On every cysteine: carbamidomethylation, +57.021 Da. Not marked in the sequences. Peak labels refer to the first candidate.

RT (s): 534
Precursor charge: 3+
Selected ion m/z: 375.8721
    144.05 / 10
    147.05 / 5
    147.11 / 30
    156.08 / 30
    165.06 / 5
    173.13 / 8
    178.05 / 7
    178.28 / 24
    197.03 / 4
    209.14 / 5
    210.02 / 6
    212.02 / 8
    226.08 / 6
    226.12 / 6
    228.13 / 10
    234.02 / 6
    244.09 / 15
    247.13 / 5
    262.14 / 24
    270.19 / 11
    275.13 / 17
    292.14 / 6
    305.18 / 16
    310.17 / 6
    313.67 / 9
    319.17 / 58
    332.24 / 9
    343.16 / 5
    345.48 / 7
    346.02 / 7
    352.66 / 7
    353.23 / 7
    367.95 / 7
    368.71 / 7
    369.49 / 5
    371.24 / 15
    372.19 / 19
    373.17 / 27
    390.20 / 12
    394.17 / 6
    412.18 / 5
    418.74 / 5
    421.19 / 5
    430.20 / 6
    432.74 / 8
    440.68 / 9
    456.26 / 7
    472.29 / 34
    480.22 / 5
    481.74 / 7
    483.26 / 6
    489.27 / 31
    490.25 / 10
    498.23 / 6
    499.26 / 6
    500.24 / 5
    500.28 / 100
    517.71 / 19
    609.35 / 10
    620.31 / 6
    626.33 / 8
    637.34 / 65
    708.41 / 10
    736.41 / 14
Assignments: 147.11 -> y1 | 262.14 -> y2 | 390.20 -> y3 | 489.27 -> y4 | 626.33 -> y5 | 313.67 -> y5^2 | 270.19 -> b2 | 371.24 -> b3 | 500.28 -> b4 | 637.34 -> b5 | 319.17 -> b5^2 | 736.41 -> b6 | 368.71 -> b6^2 | 432.74 -> b7^2 | 490.25 -> b8^2 | 372.19 -> y3-H2O | 373.17 -> y3-NH3 | 353.23 -> b3-H2O | 483.26 -> b4-NH3 | 620.31 -> b5-NH3 | 310.17 -> b5-H2O^2 | 481.74 -> b8-NH3^2 | 472.29 -> a4 | 609.35 -> a5 | 708.41 -> a6 | 228.13 -> int(VQ) | 244.09 -> int(QD) | 343.16 -> int(VQD) | 480.22 -> int(HVQD)
Hits:
- RLTEHVQDK: firm
Bond coverage: 7 of 8 | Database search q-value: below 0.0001 | Order not shown by the fragments: R1-L2

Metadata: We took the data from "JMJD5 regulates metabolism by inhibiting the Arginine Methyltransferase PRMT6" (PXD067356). Species in the dataset: Homo sapiens and Mus musculus. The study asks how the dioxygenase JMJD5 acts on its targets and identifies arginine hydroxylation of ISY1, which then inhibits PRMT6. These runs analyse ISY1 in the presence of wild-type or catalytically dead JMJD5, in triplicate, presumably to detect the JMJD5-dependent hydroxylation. PAC digest on HILIC beads (KingFisher) with trypsin; nanoLC on 25 cm Aurora C18 column, 70 min gradient; Orbitrap Fusion Lumos, DIA mode (45 windows). Sample details: genotype: JMJD5 catalytically dead mutant. Proteins were cut into peptides with trypsin. Peptides were fragmented with HCD and the spectra were recorded on Orbitrap Fusion Lumos.